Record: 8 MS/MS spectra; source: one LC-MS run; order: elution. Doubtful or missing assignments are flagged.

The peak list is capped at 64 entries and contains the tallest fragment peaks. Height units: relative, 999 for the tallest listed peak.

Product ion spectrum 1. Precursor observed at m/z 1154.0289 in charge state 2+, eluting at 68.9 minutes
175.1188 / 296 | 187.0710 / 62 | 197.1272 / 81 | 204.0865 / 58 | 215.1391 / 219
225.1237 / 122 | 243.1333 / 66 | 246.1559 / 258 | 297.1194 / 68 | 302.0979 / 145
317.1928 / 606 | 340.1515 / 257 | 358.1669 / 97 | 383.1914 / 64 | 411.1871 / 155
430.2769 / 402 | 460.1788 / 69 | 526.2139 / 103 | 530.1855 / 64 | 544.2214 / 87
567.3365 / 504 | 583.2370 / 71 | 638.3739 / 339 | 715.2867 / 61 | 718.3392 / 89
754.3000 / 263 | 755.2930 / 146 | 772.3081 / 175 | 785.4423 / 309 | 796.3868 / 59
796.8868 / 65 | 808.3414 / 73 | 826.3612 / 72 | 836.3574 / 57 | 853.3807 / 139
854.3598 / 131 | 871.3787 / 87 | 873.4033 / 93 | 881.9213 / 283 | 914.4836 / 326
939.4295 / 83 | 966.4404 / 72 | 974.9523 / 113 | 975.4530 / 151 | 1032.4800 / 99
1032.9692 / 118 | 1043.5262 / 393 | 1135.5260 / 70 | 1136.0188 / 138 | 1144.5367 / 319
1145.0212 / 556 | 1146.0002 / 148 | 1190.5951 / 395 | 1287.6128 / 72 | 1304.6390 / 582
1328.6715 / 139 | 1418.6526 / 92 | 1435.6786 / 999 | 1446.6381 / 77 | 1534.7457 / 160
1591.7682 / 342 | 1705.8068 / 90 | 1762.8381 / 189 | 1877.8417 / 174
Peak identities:
175.1188: y1
246.1559: y2
317.1928: y3
430.2769: y4
567.3365: y5
638.3739: y6
785.4423: y7
914.4836: y8
1043.5262: y9
1190.5951: y10
1304.6390: y11
1435.6786: y12
718.3392: y12 2+
1534.7457: y13
1591.7682: y14
796.3868: y14 2+
1705.8068: y15
1762.8381: y16
881.9213: y16 2+
939.4295: y17 2+
974.9523: y18 2+
243.1333: b2
544.2214: b5
715.2867: b7
772.3081: b8
871.3787: b9
1287.6128: y11-NH3
1418.6526: y12-NH3
873.4033: y16-NH3 2+
966.4404: y18-NH3 2+
225.1237: b2-H2O
340.1515: b3-H2O
411.1871: b4-H2O
526.2139: b5-H2O
583.2370: b6-H2O
754.3000: b8-H2O
854.3598: b9-NH3
215.1391: a2
1145.0212: precursor-NH3 2+
187.0710: internal DA
302.0979: internal DAD
796.8868: y14 2+ iso1
975.4530: y18 2+ iso1
Best match: EIDADGNGVMNFEEFAHLAAR as its M+1 isotope [0.99]
Formula: C99H148N28O34S
Bonds covered: 19 of 20
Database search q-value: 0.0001
Measured neutral mass: 2306.043 Da (M+1 peak)
Residues whose order the peaks leave open: E1-I2

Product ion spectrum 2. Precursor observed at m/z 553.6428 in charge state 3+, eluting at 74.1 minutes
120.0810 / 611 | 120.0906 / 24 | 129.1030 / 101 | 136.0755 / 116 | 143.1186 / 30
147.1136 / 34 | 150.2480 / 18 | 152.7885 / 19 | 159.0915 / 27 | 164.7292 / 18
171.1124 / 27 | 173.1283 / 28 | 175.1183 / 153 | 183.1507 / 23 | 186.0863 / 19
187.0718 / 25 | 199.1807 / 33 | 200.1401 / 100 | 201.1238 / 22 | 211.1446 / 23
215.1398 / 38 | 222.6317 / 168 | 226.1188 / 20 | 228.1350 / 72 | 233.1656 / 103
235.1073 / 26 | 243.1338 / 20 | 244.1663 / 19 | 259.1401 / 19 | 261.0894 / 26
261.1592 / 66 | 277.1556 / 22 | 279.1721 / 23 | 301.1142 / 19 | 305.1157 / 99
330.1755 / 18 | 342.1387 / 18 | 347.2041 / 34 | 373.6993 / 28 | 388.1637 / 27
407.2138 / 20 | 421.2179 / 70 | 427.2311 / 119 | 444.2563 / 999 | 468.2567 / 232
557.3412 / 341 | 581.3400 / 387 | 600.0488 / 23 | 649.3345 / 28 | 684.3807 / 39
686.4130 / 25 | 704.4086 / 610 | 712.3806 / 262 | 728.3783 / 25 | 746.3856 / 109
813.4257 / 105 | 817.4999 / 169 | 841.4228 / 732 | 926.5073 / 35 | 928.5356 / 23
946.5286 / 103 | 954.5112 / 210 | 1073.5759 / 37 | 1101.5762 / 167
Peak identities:
175.1183: y1
347.2041: y3
444.2563: y4
222.6317: y4 2+
557.3412: y5
279.1721: y5 2+
704.4086: y6
817.4999: y7
946.5286: y8
468.2567: b4
581.3400: b5
712.3806: b6
841.4228: b7
421.2179: b7 2+
954.5112: b8
1101.5762: b9
259.1401: y2-NH3
330.1755: y3-NH3
427.2311: y4-NH3
120.0810: b2-NH3 2+
226.1188: b4-NH3 2+
684.3807: a6
813.4257: a7
926.5073: a8
1073.5759: a9
183.1507: internal LP-CO
211.1446: internal LP
215.1398: internal EI-CO
233.1656: internal IF-CO
243.1338: internal EI
261.0894: internal ME
261.1592: internal IF
Best match: RVPDLMEIFLPATR as its M+1 isotope [0.99]
Formula: C75H124N20O20S
Bonds covered: 9 of 13
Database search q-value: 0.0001
Measured neutral mass: 1657.907 Da (M+1 peak)
Residues whose order the peaks leave open: R1-D4, A12-T13

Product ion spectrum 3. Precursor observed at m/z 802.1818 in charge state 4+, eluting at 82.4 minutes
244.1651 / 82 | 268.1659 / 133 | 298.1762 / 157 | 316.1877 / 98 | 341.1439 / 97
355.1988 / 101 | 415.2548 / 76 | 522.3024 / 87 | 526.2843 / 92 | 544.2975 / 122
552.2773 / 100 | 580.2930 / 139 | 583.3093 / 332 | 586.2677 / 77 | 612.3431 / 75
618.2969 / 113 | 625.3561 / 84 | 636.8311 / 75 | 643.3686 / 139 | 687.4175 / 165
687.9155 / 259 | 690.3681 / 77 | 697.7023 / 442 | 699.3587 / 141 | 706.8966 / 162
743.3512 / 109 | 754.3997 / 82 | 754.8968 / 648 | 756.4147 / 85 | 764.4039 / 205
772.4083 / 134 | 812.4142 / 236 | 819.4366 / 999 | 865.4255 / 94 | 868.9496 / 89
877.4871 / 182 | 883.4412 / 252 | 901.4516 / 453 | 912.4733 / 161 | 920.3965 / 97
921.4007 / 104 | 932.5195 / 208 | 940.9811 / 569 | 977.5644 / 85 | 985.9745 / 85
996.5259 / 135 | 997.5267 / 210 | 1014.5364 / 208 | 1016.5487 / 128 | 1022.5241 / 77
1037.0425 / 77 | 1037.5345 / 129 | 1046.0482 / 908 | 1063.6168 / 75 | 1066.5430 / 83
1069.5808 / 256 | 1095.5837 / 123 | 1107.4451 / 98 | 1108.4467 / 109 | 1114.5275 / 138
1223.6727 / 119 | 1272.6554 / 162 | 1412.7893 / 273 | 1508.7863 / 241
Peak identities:
552.2773: y4
819.4366: y7
932.5195: y8
1069.5808: y9
1508.7863: y13
754.8968: y13 2+
812.4142: y14 2+
868.9496: y15 2+
912.4733: y16 2+
940.9811: y17 2+
997.5267: y18 2+
1046.0482: y19 2+
697.7023: y19 3+
1095.5837: y20 2+
316.1877: b3
415.2548: b4
544.2975: b5
643.3686: b6
772.4083: b7
901.4516: b8
1014.5364: b9
1037.0425: y19-H2O 2+
1037.5345: y19-NH3 2+
1272.6554: y23-NH3 2+
298.1762: b3-H2O
526.2843: b5-H2O
625.3561: b6-H2O
754.3997: b7-H2O
883.4412: b8-H2O
996.5259: b9-H2O
268.1659: internal PLG
341.1439: internal PDQ
355.1988: internal PLGS
583.3093: internal PLGSID
Best match: TTIVEVEEIVPLGSIDPDQVHLPGIYVDR as its M+2 isotope [0.99]
Formula: C144H231N35O47
Bonds covered: 18 of 28
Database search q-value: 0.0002
Measured neutral mass: 3204.698 Da (M+2 peak)
Residues whose order the peaks leave open: T1-I3, P17-V20, P23-I25, Y26-R29

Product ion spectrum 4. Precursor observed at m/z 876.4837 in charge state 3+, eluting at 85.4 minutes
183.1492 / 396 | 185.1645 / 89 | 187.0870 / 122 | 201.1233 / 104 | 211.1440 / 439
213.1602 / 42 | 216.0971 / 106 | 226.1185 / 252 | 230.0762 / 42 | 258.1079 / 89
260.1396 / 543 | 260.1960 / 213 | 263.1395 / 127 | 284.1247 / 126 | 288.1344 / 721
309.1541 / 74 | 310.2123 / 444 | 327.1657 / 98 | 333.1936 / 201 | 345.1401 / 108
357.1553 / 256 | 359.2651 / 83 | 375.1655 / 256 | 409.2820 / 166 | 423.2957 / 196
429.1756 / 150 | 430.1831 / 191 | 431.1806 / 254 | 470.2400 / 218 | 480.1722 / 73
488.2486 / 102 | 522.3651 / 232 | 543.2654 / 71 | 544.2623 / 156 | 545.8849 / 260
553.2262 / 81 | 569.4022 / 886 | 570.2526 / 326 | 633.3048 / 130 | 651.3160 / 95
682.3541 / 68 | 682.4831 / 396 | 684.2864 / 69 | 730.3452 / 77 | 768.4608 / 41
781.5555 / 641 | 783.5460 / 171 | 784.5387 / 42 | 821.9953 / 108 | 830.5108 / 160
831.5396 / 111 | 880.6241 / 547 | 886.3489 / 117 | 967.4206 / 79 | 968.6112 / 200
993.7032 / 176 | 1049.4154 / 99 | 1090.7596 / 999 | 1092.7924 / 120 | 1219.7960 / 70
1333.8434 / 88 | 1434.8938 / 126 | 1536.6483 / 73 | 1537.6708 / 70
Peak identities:
260.1960: y2
359.2651: y3
569.4022: y5
682.4831: y6
781.5555: y7
880.6241: y8
993.7032: y9
1090.7596: y10
545.8849: y10 2+
1219.7960: y11
1333.8434: y12
1434.8938: y13
830.5108: y15 2+
288.1344: b2
375.1655: b3
488.2486: b4
651.3160: b5
967.4206: b8
1536.6483: b13
821.9953: y15-NH3 2+
357.1553: b3-H2O
470.2400: b4-H2O
633.3048: b5-H2O
260.1396: a2
183.1492: internal PL-CO
185.1645: internal LV-CO
201.1233: internal SL
211.1440: internal PL
213.1602: internal LV
216.0971: internal TN
226.1185: internal PQ
230.0762: internal DN
309.1541: internal PQT-H2O
310.2123: internal PLV
327.1657: internal PQT
345.1401: internal TNE
409.2820: internal PLVV
423.2957: internal VLPL
480.1722: internal YSDN
522.3651: internal PLVVL
570.2526: internal PQTNE
Best match: TWSLYSDNPQTNEPLVVLPLVLK as its M+1 isotope [0.90]
Formula: C122H192N28O36
Bonds covered: 16 of 22
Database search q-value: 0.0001
Measured neutral mass: 2626.429 Da (M+1 peak)
Residues whose order the peaks leave open: T1-W2, S6-N8, P9-Q10, P19-L20, L22-K23

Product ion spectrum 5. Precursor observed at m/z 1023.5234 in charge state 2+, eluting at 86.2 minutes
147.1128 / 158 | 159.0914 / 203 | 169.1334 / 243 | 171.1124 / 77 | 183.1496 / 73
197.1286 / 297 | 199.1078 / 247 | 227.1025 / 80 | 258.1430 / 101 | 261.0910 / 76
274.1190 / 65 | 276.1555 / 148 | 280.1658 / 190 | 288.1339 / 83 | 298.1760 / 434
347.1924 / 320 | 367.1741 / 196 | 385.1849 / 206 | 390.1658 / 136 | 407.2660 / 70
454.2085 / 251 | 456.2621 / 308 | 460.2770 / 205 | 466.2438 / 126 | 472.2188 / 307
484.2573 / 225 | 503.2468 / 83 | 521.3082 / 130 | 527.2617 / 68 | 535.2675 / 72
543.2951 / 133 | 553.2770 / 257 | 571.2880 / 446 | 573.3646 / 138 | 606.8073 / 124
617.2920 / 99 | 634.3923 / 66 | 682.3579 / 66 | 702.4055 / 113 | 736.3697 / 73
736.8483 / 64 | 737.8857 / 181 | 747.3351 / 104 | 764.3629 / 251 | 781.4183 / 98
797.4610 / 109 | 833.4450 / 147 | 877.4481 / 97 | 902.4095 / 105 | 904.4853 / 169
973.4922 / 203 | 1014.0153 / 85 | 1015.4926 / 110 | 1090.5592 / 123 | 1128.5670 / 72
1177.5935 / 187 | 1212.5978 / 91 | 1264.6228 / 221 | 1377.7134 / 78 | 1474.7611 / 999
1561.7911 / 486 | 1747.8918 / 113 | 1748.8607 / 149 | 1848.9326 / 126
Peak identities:
147.1128: y1
276.1555: y2
347.1924: y3
460.2770: y4
573.3646: y5
702.4055: y6
833.4450: y7
904.4853: y8
1090.5592: y9
1177.5935: y10
1264.6228: y11
1377.7134: y12
1474.7611: y13
737.8857: y13 2+
1561.7911: y14
1848.9326: y16
973.4922: y17 2+
197.1286: b2
298.1760: b3
484.2573: b4
571.2880: b5
781.4183: b7
1212.5978: b11
258.1430: y2-H2O
280.1658: b3-H2O
466.2438: b4-H2O
553.2770: b5-H2O
169.1334: a2
456.2621: a4
543.2951: a5
1014.0153: precursor-H2O 2+
171.1124: internal PT-CO
199.1078: internal PT
261.0910: internal ME
274.1190: internal WS
288.1339: internal TW
367.1741: internal PTW-H2O
385.1849: internal PTW
472.2188: internal PTWS
682.3579: internal PTWSPL
159.0914: immonium W
Best match: VPTWSPLSSWAMELLAEK as its M+1 isotope [0.99]
Formula: C95H145N21O27S
Bonds covered: 17 of 17
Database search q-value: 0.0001
Measured neutral mass: 2045.032 Da (M+1 peak)
Residues whose order the peaks leave open: none

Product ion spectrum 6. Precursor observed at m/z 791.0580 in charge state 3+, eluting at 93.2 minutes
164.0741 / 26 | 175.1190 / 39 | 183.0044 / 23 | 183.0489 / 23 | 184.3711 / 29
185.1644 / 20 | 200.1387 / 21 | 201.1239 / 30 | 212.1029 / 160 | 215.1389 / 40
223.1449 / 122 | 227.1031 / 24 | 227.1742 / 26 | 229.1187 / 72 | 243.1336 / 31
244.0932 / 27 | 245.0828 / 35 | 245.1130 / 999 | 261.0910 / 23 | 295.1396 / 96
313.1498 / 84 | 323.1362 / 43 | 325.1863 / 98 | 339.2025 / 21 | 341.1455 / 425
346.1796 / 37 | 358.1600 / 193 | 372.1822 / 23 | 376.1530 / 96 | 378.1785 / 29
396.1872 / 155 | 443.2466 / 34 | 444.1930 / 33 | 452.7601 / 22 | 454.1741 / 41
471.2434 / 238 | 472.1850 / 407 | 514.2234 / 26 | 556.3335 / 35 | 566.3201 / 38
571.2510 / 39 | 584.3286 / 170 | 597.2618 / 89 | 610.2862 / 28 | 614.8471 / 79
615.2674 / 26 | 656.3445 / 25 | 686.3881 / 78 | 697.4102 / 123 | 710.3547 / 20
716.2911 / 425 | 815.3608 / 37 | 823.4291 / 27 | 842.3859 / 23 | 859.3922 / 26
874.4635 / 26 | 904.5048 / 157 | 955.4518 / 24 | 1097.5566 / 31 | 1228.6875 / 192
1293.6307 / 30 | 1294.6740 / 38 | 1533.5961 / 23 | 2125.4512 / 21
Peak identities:
245.1130: y2
376.1530: y3
716.2911: y7
815.3608: y8
229.1187: b2
358.1600: b3
471.2434: b4
584.3286: b5
697.4102: b6
1097.5566: b10
227.1031: y2-H2O
566.3201: b5-H2O
201.1239: a2
443.2466: a4
556.3335: a5
212.1029: internal PGG
215.1389: internal IT
227.1742: internal IL
243.1336: internal EI
244.0932: internal GGE
261.0910: internal EM
341.1455: internal PGGE
346.1796: internal ITM
472.1850: internal PGGEM
Best match: LDEILLN(+0.98)GNNITMLVPGGEMPE as its M+1 isotope [0.60]; or LDEILLNGNN(+0.98)ITMLVPGGEMPE as its M+1 isotope [0.15]; or LDEILLNGN(+0.98)NITMLVPGGEMPE as its M+1 isotope [0.10]
Measured neutral mass: 2370.152 Da (M+1 peak)

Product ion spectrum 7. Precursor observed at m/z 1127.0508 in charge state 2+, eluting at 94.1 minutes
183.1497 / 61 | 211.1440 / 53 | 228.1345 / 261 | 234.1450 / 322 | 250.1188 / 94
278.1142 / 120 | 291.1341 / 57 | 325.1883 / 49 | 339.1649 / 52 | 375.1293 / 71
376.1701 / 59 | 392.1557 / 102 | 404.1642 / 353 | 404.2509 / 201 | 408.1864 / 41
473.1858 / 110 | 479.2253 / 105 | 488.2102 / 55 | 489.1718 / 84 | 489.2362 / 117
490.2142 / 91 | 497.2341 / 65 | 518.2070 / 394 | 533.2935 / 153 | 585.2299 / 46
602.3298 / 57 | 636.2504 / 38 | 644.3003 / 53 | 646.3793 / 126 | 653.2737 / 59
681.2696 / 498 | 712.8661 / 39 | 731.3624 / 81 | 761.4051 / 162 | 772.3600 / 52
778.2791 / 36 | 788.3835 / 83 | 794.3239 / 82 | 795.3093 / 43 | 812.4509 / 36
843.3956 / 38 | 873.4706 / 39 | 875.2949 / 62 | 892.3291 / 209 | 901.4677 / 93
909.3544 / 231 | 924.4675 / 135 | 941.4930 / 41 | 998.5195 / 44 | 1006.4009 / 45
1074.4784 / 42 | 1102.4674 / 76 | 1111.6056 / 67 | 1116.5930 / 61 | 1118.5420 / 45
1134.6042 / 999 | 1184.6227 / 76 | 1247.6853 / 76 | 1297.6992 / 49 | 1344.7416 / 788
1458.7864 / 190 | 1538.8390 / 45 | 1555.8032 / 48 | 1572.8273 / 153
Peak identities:
234.1450: y2
404.2509: y4
533.2935: y5
646.3793: y6
761.4051: y7
924.4675: y8
1134.6042: y10
1247.6853: y11
1344.7416: y12
1458.7864: y13
1572.8273: y14
404.1642: b3
518.2070: b4
681.2696: b5
795.3093: b6
909.3544: b7
1006.4009: b8
1116.5930: y10-H2O
1555.8032: y14-NH3
892.3291: b7-NH3
1102.4674: b9-NH3
376.1701: a3
490.2142: a4
653.2737: a5
1118.5420: precursor-NH3 2+
183.1497: internal PL-CO
211.1440: internal PL
228.1345: internal LN
250.1188: internal NY-CO
278.1142: internal NY
325.1883: internal NPL
392.1557: internal NYN
489.2362: internal PLYD
731.3624: internal PLYDIE
Best match: C(+39.99)FLNYNNPLPLYDIEGISK [0.70]
Measured neutral mass: 2252.087 Da

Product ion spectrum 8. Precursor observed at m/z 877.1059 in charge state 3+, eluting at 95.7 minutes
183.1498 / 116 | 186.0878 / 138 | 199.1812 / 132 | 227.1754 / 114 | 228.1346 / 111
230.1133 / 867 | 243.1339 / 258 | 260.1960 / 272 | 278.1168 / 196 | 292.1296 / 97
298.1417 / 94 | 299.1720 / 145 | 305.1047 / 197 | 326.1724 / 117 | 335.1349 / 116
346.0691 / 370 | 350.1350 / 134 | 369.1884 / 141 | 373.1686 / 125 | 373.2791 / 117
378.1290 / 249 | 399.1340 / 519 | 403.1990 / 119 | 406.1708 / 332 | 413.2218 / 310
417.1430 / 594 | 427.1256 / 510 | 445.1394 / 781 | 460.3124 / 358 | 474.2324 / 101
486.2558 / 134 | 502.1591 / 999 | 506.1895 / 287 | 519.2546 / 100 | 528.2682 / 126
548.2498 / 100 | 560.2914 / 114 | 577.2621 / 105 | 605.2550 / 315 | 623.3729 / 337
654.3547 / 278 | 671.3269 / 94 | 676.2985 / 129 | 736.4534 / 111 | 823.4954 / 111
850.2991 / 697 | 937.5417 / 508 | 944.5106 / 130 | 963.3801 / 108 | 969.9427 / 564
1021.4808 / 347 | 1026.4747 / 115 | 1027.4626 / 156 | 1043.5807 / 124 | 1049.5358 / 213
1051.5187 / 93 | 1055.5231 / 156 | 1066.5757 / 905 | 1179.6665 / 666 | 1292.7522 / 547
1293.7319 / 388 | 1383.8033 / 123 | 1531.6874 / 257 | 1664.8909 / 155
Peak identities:
260.1960: y2
373.2791: y3
460.3124: y4
623.3729: y5
736.4534: y6
823.4954: y7
937.5417: y8
1066.5757: y9
1179.6665: y10
1049.5358: y9-NH3
850.2991: b8-NH3
963.3801: b9-NH3
299.1720: internal NAI
335.1349: internal GYN
373.1686: internal ISDG
406.1708: internal GYNA
Best match: C(+57.02)DSVGYNAISDGIPIENSLYSILK as its M+1 isotope [0.85]
Formula: C115H182N28O40S
Bonds covered: 9 of 23
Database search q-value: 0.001
Measured neutral mass: 2628.296 Da (M+1 peak)
Residues whose order the peaks leave open: C1-P14, L23-K24

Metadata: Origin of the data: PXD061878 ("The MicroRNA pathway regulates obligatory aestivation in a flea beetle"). Species of origin: Psylliodes chrysocephalus. Experimental condition: material: whole body, adult females (pool of 4). The digestion used trypsin. These are HCD spectra acquired on Q Exactive.